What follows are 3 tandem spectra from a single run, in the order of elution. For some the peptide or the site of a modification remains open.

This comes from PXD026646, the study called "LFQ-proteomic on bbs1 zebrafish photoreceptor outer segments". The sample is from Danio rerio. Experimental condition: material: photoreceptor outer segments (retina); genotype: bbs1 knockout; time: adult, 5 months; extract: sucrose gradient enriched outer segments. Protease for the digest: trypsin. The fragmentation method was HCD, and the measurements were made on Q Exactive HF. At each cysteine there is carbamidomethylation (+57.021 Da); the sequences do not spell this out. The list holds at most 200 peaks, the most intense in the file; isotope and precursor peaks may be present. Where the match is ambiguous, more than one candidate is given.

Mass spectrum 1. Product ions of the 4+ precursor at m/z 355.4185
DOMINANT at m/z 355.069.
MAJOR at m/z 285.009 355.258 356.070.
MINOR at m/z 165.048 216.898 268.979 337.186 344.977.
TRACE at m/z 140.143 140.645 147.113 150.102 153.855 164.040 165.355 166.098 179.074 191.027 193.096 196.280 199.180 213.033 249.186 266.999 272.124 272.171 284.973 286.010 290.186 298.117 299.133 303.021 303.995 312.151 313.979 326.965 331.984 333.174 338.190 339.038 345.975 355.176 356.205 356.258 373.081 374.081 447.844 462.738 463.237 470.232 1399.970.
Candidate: GDTGYGFHLHGEK picked at isotope +1 (75%)
Measured neutral mass: 1417.645 Da (M+1 peak)
Ion assignments: 147.113 y1, 333.174 y3, 462.738 y8 2+, 463.237 y8 2+ isotope, 470.232 y4

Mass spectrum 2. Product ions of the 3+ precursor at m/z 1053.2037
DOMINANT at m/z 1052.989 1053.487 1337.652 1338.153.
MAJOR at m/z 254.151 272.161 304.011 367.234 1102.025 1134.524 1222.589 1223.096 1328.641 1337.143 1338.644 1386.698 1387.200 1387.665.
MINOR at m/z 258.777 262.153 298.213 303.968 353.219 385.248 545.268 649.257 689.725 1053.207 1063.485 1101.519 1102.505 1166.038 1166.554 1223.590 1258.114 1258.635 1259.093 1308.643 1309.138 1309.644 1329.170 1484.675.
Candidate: GLTIVGTALEGTYLENHDQGQQAEQSLRK picked at isotope +1 (90%)
PTMs: none | Molecular formula: C134H218N40O48 | Calculated mass: 3155.5847 Da | Bond coverage: 8 of 28 | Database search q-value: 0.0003 | Measured neutral mass: 3156.589 Da (M+1 peak) | Order taken from the database: G1-T3, G11-K29
Ion assignments: 254.151 b3-H2O, 272.161 b3, 367.234 b4-H2O, 385.248 b4, 1101.519 y19 2+, 1102.025 y19 2+ isotope, 1166.038 y20 2+, 1222.589 y21 2+, 1223.096 y21 2+ isotope, 1223.590 y21 2+ 2nd isotope, 1258.114 y22 2+, 1308.643 y23 2+, 1309.138 y23 2+ isotope, 1309.644 y23 2+ 2nd isotope, 1328.641 y24-NH3 2+, 1337.143 y24 2+, 1337.652 y24 2+ isotope, 1338.153 y24 2+ 2nd isotope, 1338.644 y24 2+ 3rd isotope, 1386.698 y25 2+, 1387.200 y25 2+ isotope

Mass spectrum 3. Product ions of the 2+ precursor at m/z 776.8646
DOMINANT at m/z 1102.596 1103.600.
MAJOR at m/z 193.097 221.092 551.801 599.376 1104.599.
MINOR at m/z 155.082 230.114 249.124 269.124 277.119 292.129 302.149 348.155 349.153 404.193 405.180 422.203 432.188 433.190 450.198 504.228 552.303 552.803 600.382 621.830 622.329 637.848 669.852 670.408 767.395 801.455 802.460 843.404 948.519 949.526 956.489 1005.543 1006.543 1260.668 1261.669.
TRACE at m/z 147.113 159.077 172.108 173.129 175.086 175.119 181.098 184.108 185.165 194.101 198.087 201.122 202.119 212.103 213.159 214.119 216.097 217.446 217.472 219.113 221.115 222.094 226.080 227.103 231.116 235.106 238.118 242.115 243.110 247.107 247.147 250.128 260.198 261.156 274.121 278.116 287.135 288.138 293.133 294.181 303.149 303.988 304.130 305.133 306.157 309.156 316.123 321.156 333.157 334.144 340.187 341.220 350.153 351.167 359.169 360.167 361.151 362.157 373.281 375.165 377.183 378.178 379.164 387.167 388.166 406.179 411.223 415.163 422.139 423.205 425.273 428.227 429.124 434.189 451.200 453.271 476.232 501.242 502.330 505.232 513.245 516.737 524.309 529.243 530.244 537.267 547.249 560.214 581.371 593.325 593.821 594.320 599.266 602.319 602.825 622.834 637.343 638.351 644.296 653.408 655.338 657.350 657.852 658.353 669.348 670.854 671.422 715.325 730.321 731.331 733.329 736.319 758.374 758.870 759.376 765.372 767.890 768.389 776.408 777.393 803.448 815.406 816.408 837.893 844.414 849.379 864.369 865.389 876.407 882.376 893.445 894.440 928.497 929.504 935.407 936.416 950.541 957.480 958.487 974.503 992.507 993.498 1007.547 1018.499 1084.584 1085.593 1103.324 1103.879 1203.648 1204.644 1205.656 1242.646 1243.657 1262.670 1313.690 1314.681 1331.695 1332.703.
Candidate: ESDDLVQDIFENK picked at isotope +1 (60%)
Measured neutral mass: 1551.715 Da (M+1 peak)
Ion assignments: 147.113 y1, 261.156 y2, 429.124 b4-H2O, 537.267 y4, 765.372 y6, 876.407 y7-NH3, 893.445 y7, 974.503 y8-H2O, 992.507 y8